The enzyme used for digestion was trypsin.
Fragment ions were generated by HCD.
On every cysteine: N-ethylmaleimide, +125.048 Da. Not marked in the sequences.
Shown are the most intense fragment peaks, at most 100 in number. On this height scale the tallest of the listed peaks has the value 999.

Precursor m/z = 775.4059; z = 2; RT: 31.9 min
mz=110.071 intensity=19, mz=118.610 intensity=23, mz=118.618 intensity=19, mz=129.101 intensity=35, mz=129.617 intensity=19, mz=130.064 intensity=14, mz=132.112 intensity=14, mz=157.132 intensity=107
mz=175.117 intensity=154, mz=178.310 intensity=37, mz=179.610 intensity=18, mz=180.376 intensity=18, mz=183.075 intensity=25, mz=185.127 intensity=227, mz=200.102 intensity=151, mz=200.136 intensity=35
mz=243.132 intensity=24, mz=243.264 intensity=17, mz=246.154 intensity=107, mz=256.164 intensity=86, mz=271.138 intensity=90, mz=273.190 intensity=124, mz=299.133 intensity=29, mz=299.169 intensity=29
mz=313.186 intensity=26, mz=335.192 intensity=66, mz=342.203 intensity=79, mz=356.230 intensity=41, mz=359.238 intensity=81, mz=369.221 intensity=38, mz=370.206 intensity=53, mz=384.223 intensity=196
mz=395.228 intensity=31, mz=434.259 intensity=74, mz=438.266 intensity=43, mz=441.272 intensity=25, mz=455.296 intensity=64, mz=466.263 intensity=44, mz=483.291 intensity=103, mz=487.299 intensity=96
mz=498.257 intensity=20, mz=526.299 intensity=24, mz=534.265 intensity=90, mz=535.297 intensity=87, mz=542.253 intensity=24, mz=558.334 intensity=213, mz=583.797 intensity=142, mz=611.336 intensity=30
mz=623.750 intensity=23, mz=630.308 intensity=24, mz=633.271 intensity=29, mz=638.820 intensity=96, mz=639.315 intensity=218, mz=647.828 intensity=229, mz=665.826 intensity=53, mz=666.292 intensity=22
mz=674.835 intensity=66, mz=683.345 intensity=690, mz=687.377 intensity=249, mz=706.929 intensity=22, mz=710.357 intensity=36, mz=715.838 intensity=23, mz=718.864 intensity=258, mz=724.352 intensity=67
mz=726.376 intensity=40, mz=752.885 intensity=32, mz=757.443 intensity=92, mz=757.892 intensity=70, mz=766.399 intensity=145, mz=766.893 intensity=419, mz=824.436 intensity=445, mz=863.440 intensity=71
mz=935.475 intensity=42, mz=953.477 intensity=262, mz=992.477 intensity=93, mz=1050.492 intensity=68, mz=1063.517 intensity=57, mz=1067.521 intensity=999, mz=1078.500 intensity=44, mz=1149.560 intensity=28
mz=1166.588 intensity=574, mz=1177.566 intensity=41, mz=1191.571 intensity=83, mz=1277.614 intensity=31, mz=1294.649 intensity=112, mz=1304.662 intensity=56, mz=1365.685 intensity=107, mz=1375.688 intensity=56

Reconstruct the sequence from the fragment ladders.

Neutral precursor mass: 1548.797 Da, from m/z 775.4059 at charge 2+.

Stepping through the y ions from the C-terminus, beginning from water plus a proton (19.018):
y1 175.117: +156.099 = R
y2 246.154: +71.037 = A
y3 359.238: +113.084 = L/I
y4 487.299: +128.061 = Q
y5 558.334: +71.035 = A
y6 687.377: +129.043 = E
y7 824.436: +137.059 = H
y8 953.477: +129.041 = E
y9 1067.521: +114.044 = N
y10 1166.588: +99.067 = V
y11 1294.649: +128.061 = Q
y12 1365.685: +71.036 = A
How far from the last y ion to MH+? 184.12 = possibly A + L/I

The b ions, taken from the N-terminus, build up from a proton (1.007):
b2 185.127: +184.120 = possibly A + L/I
b3 256.164: +71.037 = A
b4 384.223: +128.059 = Q
b5 483.291: +99.068 = V
b7 726.376: +243.085 = possibly D + Q, or E + N, or G + W
b8 863.440: +137.064 = H
b9 992.477: +129.037 = E
b10 1063.517: +71.040 = A
b11 1191.571: +128.054 = Q
b12 1304.662: +113.091 = L/I
b13 1375.688: +71.026 = A
Between the last b ion and the whole peptide (MH+ - H2O): 156.11 = R

Partial sequence: (184.120 Da)AQVNEHEAQLAR. Any L could be I.

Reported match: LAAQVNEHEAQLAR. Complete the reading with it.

- LA: calculated 184.121, observed 184.120
Total: 1548.801 Da calculated, 1548.797 Da from the precursor.

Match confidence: very strong
Ion assignments:
110.071	immonium H
157.132	a2
175.117	y1
185.127	b2
200.102	int(AQ)
246.154	y2
256.164	b3
271.138	int(AAQ)
299.169	int(AQV)
313.186	int(AQL)
356.230	a4
359.238	y3
370.206	int(AAQV)
384.223	b4
455.296	a5
466.263	b5-NH3
483.291	b5
487.299	y4
534.265	y9(2+)
558.334	y5
583.797	y10(2+)
638.820	y11-H2O(2+)
639.315	y11-NH3(2+)
647.828	y11(2+)
674.835	y12-NH3(2+)
683.345	y12(2+)
687.377	y6
710.357	y13-NH3(2+)
718.864	y13(2+)
726.376	b7
766.399	parent-H2O(2+)
766.893	parent-NH3(2+)
824.436	y7
863.440	b8
935.475	y8-H2O
953.477	y8
992.477	b9
1050.492	y9-NH3
1063.517	b10
1067.521	y9
1149.560	y10-NH3
1166.588	y10
1191.571	b11
1277.614	y11-NH3
1294.649	y11
1304.662	b12
1365.685	y12
1375.688	b13